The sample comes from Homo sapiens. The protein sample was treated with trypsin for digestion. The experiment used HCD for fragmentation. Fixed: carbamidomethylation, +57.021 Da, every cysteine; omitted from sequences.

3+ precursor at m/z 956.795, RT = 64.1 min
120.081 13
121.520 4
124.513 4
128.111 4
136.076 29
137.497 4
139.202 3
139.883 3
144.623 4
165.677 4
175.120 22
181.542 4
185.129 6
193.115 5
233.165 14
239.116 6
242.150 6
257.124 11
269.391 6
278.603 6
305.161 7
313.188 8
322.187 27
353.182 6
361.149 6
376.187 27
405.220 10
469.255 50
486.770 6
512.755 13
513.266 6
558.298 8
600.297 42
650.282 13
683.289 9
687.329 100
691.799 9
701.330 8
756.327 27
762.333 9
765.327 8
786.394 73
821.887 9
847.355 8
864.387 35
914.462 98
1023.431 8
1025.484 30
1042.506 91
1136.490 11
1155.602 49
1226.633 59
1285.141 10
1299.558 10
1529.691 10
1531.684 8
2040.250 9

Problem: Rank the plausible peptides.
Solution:
1) FLDPNNYSANYTEIALQQVSMFFR (confidence 0.99)

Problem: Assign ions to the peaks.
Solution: Imm-F = 120.08 | Imm-Y = 136.08 | y1 = 175.12 | internal IA = 185.13 | a2 = 233.17 | internal LQ = 242.15 | internal QQ = 257.12 | y2-NH3 = 305.16 | internal ALQ = 313.19 | y2 = 322.19 | b3 = 376.19 | y3 = 469.26 | y8-H2O++ = 512.76 | y4 = 600.30 | y5 = 687.33 | b6 = 701.33 | y6 = 786.39 | b7-NH3 = 847.36 | b7 = 864.39 | y7 = 914.46 | y8-NH3 = 1025.48 | y8 = 1042.51 | b10 = 1136.49 | y9 = 1155.60 | y10 = 1226.63 | b11 = 1299.56

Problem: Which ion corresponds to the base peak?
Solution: m/z 687.329 is labelled y5, which refers to the last 5 residues (SMFFR), charge 1+.

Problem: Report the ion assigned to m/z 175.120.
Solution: For m/z 175.120, the assignment is y1: the last residue (R), charge 1+.

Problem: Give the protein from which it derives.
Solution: PX domain-containing protein kinase-like protein (PXK, Q7Z7A4), residues 118 to 141.

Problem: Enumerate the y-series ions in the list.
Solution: y1, y2, y3, y4, y5, y6, y7, y8, y9 and y10.